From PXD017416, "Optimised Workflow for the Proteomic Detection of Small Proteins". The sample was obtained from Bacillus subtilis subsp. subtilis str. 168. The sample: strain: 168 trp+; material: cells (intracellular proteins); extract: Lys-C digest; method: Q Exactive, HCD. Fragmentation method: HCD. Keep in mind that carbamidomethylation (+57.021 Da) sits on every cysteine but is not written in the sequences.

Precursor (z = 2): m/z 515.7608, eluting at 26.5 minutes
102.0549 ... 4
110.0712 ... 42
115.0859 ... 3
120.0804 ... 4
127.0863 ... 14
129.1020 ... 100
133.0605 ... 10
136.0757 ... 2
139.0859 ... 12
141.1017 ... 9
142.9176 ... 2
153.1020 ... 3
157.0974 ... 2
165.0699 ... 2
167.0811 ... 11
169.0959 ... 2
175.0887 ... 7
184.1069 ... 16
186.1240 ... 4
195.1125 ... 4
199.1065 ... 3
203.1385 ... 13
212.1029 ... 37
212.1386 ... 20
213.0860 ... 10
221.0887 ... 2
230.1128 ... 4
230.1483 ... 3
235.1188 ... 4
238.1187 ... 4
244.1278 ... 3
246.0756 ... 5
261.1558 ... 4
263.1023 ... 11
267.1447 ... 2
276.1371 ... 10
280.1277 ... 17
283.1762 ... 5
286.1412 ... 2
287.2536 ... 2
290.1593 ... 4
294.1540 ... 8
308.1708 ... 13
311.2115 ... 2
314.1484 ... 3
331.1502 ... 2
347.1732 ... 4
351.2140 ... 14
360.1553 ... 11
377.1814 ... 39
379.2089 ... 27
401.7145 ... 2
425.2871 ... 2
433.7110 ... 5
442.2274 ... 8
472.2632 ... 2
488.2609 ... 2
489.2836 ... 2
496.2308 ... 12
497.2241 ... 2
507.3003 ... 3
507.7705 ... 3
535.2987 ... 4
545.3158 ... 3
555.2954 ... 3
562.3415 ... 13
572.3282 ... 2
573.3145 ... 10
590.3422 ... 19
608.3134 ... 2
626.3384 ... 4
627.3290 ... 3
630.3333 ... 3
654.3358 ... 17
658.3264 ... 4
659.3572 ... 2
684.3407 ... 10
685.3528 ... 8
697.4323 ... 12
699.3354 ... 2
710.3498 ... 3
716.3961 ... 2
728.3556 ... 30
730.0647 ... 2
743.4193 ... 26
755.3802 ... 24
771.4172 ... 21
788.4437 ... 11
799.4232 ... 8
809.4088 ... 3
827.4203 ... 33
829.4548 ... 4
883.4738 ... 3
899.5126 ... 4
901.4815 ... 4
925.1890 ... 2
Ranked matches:
  M[Oxidation]KAGIHPNF 0.99
Formula: C46H71N13O12S
Theoretical neutral mass: 1029.5066 Da
Precursor mass error: +0.4 ppm
Bond coverage: 5 of 8
Observed mass: 1029.507 Da
Termini: one end was not made by the enzyme
Residues the ladder does not order: G4-H6, N8-F9
Fragment ions:
110.0712  immonium H
120.0804  immonium F
212.1386  b2-CH4SO
263.1023  y2-NH3
276.1371  b2
280.1277  y2
283.1762  b3-CH4SO
308.1708  GIH internal
347.1732  b3
360.1553  y3-NH3
377.1814  y3
379.2089  AGIH internal
496.2308  y4-H2O
590.3422  b6-CH4SO
626.3384  a6
654.3358  b6
684.3407  y6
755.3802  y7
883.4738  y8